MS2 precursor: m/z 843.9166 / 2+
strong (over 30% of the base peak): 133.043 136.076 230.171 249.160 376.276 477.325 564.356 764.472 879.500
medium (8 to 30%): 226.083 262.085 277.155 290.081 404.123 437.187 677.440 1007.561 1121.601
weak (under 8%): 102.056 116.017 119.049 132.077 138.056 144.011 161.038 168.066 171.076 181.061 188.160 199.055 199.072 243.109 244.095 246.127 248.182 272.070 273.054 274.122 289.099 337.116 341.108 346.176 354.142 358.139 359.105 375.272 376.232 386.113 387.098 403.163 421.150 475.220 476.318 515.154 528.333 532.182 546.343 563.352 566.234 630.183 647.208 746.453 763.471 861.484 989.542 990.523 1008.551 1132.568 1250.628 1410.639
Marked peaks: 376.28 [y1 +K[+229.1629]]; 477.33 [y2 +T]; 564.36 [y3 +S]; 677.44 [y4 +I]; 764.47 [y5 +S]; 879.50 [y6 +D]; 1007.56 [y7 +Q]; 1121.60 [y8 +N]; 277.16 [b2 +YI]; 437.19 [b3 +C[+57.0215]]; 566.23 [b4 +E]; 546.34 [y3-H2O]; 861.48 [y6-H2O]; 989.54 [y7-H2O]; 990.52 [y7-NH3]; 249.16 [a2]; 226.08 [int. EN-H2O]; 243.11 [int. NQ]; 244.10 [int. EN]; 246.13 [int. IC[+57.0215]-CO]; 262.09 [int. C[+57.0215]E-CO]; 272.07 [int. C[+57.0215]E-H2O]; 274.12 [int. IC[+57.0215]]; 290.08 [int. C[+57.0215]E]; 358.14 [int. NQD]; 386.11 [int. C[+57.0215]EN-H2O]; 403.16 [int. IC[+57.0215]E]; 404.12 [int. C[+57.0215]EN]; 532.18 [int. C[+57.0215]ENQ]; 102.06 [immonium E]; 133.04 [immonium C(cam)]; 136.08 [immonium Y]; 230.17 [tag ion]
Likeliest peptide: YIC[+57.0215]ENQDSISTK[+229.1629] (0.99)
Mods: carbamidomethylation on C3 and a TMT 6/10/11-plex tag on K12 | Molecular formula: C68[13C]4H116N17[15N]O26S | Error: +3.1 ppm | Share of listed intensity explained: 86% | Bonds covered: 10 of 11 | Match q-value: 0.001 | Protein: Albumin (ALB, P49064) | Protein positions: 287-298 | Taxon: Felis catus | Neutral mass: 1685.819 Da | Order not fixed by the main ion series: Y1-I2

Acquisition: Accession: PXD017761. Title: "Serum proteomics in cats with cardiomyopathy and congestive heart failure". The sample was sourced from Felis catus. The sample: material: serum. For digestion, trypsin was used. Mass spectrometer used: Q Exactive.